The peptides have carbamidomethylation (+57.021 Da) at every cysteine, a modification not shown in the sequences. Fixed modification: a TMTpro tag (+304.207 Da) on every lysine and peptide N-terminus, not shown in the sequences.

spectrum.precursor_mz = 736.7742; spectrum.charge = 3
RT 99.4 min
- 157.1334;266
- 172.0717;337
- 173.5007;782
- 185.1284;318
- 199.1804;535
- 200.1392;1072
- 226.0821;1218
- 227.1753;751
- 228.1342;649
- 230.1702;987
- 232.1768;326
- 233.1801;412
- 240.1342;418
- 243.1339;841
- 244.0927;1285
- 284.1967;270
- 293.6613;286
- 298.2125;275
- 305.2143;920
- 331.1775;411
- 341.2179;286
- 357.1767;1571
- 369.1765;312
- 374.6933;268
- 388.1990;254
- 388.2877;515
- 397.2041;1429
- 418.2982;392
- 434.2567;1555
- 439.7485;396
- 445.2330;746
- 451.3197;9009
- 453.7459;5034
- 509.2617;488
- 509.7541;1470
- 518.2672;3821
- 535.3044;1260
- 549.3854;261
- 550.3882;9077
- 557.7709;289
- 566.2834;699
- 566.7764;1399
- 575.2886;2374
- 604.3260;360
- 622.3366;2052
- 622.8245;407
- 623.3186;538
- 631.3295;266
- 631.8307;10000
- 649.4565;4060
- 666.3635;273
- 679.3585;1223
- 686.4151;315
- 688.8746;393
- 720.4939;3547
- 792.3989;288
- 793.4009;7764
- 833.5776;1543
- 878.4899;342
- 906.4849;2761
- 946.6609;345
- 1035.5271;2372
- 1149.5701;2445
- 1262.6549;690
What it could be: {"ETSGNLENLLLAVVK": "99%"}
Modified residues: only the fixed ones
Elemental formula: C86[13C]14H172N20[15N]4O30
Calculated mass: 2207.3022 Da
Intensity explained: 63%
Backbone bonds with an ion: 14 of 14
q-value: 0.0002
Protein match: Annexin A5 (Anxa5, P14668)
Residues: 226-240
Taxon: Rattus norvegicus
Precursor neutral mass: 2207.301 Da
Residues whose order the peaks leave open: none
Ion assignments:
- 157.1334;266 int. LA-CO
- 172.0717;337 int. GN
- 173.5007;782 ?
- 185.1284;318 int. LA
- 199.1804;535 int. LL-CO
- 200.1392;1072 int. NL-CO
- 226.0821;1218 int. EN-H2O
- 227.1753;751 int. LL
- 228.1342;649 int. NL
- 230.1702;987 ?
- 232.1768;326 ?
- 233.1801;412 ?
- 240.1342;418 ?
- 243.1339;841 int. LE
- 244.0927;1285 int. EN
- 284.1967;270 int. LAV
- 293.6613;286 ?
- 298.2125;275 int. LLA
- 305.2143;920 whole tag
- 331.1775;411 ?
- 341.2179;286 int. NLL
- 357.1767;1571 int. NLE
- 369.1765;312 ?
- 374.6933;268 ?
- 388.1990;254 ?
- 388.2877;515 ?
- 397.2041;1429 ?
- 418.2982;392 ?
- 434.2567;1555 b1
- 439.7485;396 ?
- 445.2330;746 ?
- 451.3197;9009 y1
- 453.7459;5034 ?
- 509.2617;488 ?
- 509.7541;1470 ?
- 518.2672;3821 ?
- 535.3044;1260 b2
- 549.3854;261 ?
- 550.3882;9077 y2
- 557.7709;289 ?
- 566.2834;699 ?
- 566.7764;1399 ?
- 575.2886;2374 ?
- 604.3260;360 b3-H2O
- 622.3366;2052 b3
- 622.8245;407 ?
- 623.3186;538 ?
- 631.3295;266 ?
- 631.8307;10000 ?
- 649.4565;4060 y3
- 666.3635;273 ?
- 679.3585;1223 b4
- 686.4151;315 ?
- 688.8746;393 ?
- 720.4939;3547 y4
- 792.3989;288 ?
- 793.4009;7764 b5
- 833.5776;1543 y5
- 878.4899;342 a6
- 906.4849;2761 b6
- 946.6609;345 y6
- 1035.5271;2372 b7
- 1149.5701;2445 b8
- 1262.6549;690 b9

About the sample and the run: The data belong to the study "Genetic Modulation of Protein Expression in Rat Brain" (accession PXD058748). This sample is of Rattus norvegicus origin. Recorded for this sample: material: whole brain. Enzyme used for proteolysis: trypsin. Instrument: Orbitrap Fusion (fragmentation by HCD).